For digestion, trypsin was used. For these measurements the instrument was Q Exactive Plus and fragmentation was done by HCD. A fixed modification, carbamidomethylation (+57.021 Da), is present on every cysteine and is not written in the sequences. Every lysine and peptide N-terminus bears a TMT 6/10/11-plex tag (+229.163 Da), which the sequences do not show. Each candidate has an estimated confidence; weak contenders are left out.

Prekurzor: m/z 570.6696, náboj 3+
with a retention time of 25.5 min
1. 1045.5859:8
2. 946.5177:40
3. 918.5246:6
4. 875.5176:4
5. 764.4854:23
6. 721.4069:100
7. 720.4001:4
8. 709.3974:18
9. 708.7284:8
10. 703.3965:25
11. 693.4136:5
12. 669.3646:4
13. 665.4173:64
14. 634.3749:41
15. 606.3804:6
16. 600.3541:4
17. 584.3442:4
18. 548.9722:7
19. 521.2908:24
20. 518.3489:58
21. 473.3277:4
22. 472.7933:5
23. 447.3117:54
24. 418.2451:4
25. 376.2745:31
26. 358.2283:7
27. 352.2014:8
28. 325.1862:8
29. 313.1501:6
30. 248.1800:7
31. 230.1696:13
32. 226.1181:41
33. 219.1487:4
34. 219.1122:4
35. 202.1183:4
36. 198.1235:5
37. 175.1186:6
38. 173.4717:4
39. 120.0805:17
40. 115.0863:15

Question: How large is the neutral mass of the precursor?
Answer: Taking the proton mass 1.00728 off the m/z and then multiplying by 3 gives 1708.987 Da.

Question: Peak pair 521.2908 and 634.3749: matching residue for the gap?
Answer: Peak-to-peak difference 113.0841; matches leucine or isoleucine (L/I), residue mass 113.0841.

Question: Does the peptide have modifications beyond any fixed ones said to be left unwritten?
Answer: No, none to report.

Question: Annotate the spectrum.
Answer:
y1 376.2745
y2 447.3117
y3 518.3489
y4 665.4173
y5 764.4854
b2 358.2283
b3 521.2908
b4 634.3749
b5 721.4069
b7 946.5177
b8 1045.5859
y6-NH3 875.5176
b5-H2O 703.3965
a4 606.3804
a5 693.4136
a7 918.5246
int(PQ-CO) 198.1235
int(FA) 219.1122
int(PQ) 226.1181
int(SPQ) 313.1501
int(PQV) 325.1862
imm(F) 120.0805
cleaved tag 230.1696

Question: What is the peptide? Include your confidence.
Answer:
- GAYISPQVFAAK (99%)

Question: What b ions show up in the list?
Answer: b2, b3, b4, b5, b7 and b8.

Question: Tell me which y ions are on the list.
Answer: y1, y2, y3, y4 and y5.